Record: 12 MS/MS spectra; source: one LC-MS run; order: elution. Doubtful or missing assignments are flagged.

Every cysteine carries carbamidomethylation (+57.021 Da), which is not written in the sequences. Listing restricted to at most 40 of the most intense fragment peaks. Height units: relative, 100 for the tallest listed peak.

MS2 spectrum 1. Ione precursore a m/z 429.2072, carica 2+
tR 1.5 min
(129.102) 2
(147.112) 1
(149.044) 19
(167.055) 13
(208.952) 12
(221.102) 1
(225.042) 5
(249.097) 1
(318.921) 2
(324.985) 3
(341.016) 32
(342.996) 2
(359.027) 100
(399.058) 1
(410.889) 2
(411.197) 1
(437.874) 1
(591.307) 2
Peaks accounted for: 129.102 y1-H2O, 147.112 y1, 249.097 b2-H2O, 591.307 y6
ID: EHTSQGAK
Chance of being right: 70%
Next best: none

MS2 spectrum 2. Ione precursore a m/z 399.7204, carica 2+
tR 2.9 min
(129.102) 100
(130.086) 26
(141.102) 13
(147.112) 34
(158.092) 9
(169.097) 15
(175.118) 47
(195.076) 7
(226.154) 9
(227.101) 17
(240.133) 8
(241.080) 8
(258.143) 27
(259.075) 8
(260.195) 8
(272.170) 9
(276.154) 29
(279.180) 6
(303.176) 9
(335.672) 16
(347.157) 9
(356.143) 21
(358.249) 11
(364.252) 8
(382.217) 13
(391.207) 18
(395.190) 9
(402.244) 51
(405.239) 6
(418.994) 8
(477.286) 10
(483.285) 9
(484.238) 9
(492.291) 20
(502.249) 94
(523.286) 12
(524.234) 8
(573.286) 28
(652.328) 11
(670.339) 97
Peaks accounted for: 129.102 y1-H2O, 130.086 y1-NH3, 141.102 internal PA-CO, 147.112 y1, 169.097 internal PA, 226.154 b2, 227.101 internal PE, 258.143 y2-H2O, 276.154 y2, 279.180 b3-H2O, 335.672 y6²⁺, 356.143 internal PEE, 391.207 p-NH3²⁺, 395.190 internal PAPE, 484.238 y4-H2O, 502.249 y4, 523.286 b5, 524.234 internal PAPEE, 573.286 y5, 652.328 b6, 670.339 y6
ID: KPAPEEK
Chance of being right: 99%
Next best: none
PTMs: none
Protein match: Titin (Ttn, A2ASS6)
Protein's organism: Mus musculus

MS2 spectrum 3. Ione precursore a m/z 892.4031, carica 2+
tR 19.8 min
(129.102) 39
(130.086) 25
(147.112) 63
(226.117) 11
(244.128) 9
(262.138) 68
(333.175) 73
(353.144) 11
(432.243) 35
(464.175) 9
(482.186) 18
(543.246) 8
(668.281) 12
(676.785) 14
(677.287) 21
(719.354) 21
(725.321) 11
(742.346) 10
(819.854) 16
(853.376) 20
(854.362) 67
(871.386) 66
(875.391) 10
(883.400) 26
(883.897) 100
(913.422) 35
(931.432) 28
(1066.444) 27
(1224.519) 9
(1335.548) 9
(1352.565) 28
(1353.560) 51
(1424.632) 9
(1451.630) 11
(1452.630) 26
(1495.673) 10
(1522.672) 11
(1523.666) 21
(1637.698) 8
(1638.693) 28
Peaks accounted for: 129.102 y1-H2O, 130.086 y1-NH3, 147.112 y1, 244.128 y2-H2O, 262.138 y2, 333.175 y3, 353.144 internal PD[-18.0106]GT, 432.243 y4, 482.186 internal PD[-18.0106]GTE, 543.246 b4, 676.785 b12²⁺, 677.287 y13-NH3²⁺, 719.354 y7, 725.321 b6-NH3, 742.346 b6, 853.376 b7-H2O, 854.362 b7-NH3, 871.386 b7, 883.400 p-H2O²⁺, 883.897 p-NH3²⁺, 913.422 y9, 1335.548 b12-NH3, 1352.565 b12, 1451.630 b13, 1522.672 b14, 1637.698 b15
ID: QREEQAEPD[-18.0106]GTEVADK
Chance of being right: 85%
Next best: none
PTMs: dehydration on D9

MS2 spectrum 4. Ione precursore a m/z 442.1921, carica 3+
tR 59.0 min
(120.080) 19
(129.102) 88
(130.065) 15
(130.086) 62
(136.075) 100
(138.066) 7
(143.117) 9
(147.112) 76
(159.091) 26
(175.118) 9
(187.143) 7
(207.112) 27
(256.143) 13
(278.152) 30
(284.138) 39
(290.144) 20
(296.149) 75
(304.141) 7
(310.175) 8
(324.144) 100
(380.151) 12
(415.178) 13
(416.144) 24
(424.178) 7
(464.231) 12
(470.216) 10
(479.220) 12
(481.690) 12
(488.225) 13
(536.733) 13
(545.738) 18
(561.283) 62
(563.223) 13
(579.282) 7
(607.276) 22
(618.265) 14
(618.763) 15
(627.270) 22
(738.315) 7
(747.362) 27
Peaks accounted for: 129.102 y1-H2O, 130.086 y1-NH3, 136.075 Imm-Y, 147.112 y1, 207.112 a2, 310.175 y2, 479.220 y8-H2O²⁺, 488.225 y8²⁺, 536.733 y9-H2O²⁺, 545.738 y9²⁺, 618.265 y10-H2O²⁺, 618.763 y10-NH3²⁺, 627.270 y10²⁺
ID: AYDLQSDAIYK, carrying a calcium ion in place of two protons (+37.947 Da) at an undetermined site
Chance of being right: 90%
Next best: none
Protein match: Nebulin (Neb, A0A571BF58)
Protein's organism: Mus musculus

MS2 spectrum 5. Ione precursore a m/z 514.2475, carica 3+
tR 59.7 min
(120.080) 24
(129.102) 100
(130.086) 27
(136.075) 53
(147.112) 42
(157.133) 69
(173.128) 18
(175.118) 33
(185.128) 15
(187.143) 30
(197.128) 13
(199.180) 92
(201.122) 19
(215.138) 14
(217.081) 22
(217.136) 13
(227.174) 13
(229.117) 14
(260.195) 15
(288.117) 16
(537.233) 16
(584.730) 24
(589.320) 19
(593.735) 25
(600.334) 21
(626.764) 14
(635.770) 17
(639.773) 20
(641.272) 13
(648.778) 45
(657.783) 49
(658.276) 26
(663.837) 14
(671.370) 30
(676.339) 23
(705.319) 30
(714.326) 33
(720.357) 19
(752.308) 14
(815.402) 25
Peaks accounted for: 129.102 y1-H2O, 130.086 y1-NH3, 136.075 Imm-Y, 147.112 y1, 199.180 a2, 227.174 b2, 648.778 y11-H2O²⁺, 657.783 y11²⁺, 676.339 y5, 705.319 y12-H2O²⁺, 714.326 y12²⁺
ID: LLGSIDIDHTQYK and a calcium ion in place of two protons (+37.947 Da), position not fixed by the fragments
Chance of being right: 40%
Next best: none

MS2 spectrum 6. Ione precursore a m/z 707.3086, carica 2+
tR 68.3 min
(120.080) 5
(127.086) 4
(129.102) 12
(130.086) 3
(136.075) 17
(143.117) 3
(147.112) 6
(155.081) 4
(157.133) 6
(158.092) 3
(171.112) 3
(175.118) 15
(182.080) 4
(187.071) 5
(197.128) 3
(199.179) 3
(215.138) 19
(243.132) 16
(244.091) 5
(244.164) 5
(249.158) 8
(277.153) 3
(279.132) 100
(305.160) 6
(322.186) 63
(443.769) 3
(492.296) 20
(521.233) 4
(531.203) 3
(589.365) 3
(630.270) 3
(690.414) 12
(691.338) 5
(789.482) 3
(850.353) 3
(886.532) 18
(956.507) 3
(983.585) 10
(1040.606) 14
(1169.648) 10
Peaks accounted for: 136.075 Imm-Y, 182.080 y1, 279.132 y2, 630.270 b6, 850.353 b8
ID: VSAENEYGVGEPY
Chance of being right: 75%
Next best: none

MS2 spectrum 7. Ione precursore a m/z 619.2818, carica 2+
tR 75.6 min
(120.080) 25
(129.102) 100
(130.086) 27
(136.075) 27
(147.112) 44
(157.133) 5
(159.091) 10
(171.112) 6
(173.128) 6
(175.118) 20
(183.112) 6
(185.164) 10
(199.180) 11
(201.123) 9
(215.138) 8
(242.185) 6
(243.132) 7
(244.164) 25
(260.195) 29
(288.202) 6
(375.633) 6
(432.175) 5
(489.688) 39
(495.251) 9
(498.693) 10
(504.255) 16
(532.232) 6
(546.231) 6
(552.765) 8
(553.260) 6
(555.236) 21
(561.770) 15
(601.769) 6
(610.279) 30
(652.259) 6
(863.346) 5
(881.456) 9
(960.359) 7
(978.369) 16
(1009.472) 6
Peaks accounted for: 129.102 y1-H2O, 130.086 y1-NH3, 147.112 y1, 242.185 y2-H2O, 260.195 y2, 495.251 y9-H2O²⁺, 504.255 y9²⁺, 552.765 y10-H2O²⁺, 553.260 y10-NH3²⁺, 561.770 y10²⁺, 610.279 p-H2O²⁺, 863.346 b8, 960.359 b9-H2O, 978.369 b9
ID: DDVVAPDLDLK with a calcium ion in place of two protons (+37.947 Da) (unlocalised)
Chance of being right: 90%
Next best: none
Protein match: Titin (Ttn, A2ASS6)
Protein's organism: Mus musculus

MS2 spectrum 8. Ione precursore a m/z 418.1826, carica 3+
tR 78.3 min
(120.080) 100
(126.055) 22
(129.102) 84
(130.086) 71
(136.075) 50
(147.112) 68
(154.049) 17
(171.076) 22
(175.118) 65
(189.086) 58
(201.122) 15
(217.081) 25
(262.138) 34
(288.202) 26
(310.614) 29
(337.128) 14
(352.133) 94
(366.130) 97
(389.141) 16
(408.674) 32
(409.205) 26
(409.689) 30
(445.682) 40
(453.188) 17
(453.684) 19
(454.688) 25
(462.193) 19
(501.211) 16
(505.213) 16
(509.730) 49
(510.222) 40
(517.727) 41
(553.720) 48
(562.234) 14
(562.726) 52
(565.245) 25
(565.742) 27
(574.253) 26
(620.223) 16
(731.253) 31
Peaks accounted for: 120.080 Imm-F, 129.102 y1-H2O, 130.086 y1-NH3, 136.075 Imm-Y, 147.112 y1, 189.086 a2, 217.081 b2, 262.138 y2, 409.205 y3, 453.188 y7-H2O²⁺, 453.684 y7-NH3²⁺, 462.193 y7²⁺, 509.730 y8-H2O²⁺, 510.222 y8-NH3²⁺, 574.253 y9-H2O²⁺, 731.253 b6
ID: SELAYEIFDK + a calcium ion in place of two protons (+37.947 Da) (site open)
Chance of being right: 90%
Next best: none
Protein match: Myomesin 2 (Myom2, Q14BI5)
Protein's organism: Mus musculus

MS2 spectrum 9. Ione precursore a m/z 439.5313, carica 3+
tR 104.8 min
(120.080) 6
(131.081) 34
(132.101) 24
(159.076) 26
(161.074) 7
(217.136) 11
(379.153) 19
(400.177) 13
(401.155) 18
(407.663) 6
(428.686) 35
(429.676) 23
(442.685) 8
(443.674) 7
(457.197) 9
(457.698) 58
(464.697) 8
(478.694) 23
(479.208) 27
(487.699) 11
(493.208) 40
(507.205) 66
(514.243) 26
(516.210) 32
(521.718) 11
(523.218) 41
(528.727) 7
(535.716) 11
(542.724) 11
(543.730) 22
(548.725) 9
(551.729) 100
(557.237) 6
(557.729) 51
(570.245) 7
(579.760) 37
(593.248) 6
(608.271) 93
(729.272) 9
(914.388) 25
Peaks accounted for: 131.081 a2, 132.101 y1, 159.076 b2, 729.272 y6-NH3, 914.388 y8
ID: TGMLPANYVEAI + a calcium ion in place of two protons (+37.947 Da) (site open)
Chance of being right: 40%
Next best: none

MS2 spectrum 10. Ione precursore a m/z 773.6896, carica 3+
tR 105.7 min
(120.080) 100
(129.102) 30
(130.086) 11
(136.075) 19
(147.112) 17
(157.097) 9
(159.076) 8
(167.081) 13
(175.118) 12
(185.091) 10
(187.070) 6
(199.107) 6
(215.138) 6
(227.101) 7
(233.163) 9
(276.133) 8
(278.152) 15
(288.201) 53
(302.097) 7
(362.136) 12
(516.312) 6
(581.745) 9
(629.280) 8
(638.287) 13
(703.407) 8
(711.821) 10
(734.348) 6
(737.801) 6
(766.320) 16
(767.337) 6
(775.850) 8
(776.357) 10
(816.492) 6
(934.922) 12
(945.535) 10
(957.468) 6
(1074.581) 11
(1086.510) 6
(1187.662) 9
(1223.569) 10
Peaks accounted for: -
ID: none found

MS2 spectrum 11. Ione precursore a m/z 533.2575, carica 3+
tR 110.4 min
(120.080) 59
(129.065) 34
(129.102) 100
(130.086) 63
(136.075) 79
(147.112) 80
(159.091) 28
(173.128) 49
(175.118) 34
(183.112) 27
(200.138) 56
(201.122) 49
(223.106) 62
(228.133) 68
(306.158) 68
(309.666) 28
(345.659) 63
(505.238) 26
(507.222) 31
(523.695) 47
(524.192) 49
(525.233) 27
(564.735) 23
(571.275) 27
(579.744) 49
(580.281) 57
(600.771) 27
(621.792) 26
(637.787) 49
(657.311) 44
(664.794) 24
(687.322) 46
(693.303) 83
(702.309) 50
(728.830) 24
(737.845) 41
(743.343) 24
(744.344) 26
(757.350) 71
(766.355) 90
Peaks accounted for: 129.102 y1-H2O, 130.086 y1-NH3, 147.112 y1, 200.138 a2, 201.122 y2-NH3, 228.133 b2, 579.744 y10²⁺
ID: INIVPDMVEMVTAK with a calcium ion in place of two protons (+37.947 Da); the site is not settled
Chance of being right: 40%
Next best: none

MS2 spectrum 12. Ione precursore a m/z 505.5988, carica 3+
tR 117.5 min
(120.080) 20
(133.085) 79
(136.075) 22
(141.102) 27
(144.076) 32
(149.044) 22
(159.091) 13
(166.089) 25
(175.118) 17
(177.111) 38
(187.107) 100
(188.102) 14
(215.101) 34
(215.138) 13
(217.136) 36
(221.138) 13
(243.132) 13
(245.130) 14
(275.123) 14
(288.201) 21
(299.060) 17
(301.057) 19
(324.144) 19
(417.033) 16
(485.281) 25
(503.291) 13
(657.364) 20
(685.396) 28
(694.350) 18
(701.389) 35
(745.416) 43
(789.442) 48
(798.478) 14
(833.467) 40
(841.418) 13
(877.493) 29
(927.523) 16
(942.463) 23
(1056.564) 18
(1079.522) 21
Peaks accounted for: 175.118 y1, 187.107 a2, 215.101 b2, 485.281 y4-H2O, 503.291 y4, 685.396 y6, 798.478 y7, 927.523 y8, 1056.564 y9
ID: DVMLEELS[-18.0106]LLTNR
Chance of being right: 60%
Next best: DVMLEELSLLT[-18.0106]NR (prob. 25%)
These differ only in where the modification sits.
Protein match: Myozenin-1 (Myoz1, Q9JK37)
Protein's organism: Mus musculus

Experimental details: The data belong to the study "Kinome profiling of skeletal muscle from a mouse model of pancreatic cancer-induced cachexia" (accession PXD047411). Material from Mus musculus was analysed. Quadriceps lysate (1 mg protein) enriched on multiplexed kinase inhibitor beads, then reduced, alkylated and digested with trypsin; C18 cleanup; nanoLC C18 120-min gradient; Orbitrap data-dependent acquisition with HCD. Sample conditions: strain: C57BL/6J; material: quadriceps muscle; extract: multiplexed kinase inhibitor bead enrichment. For digestion, trypsin was used. The spectra come from Q Exactive HF, and fragmentation was by HCD.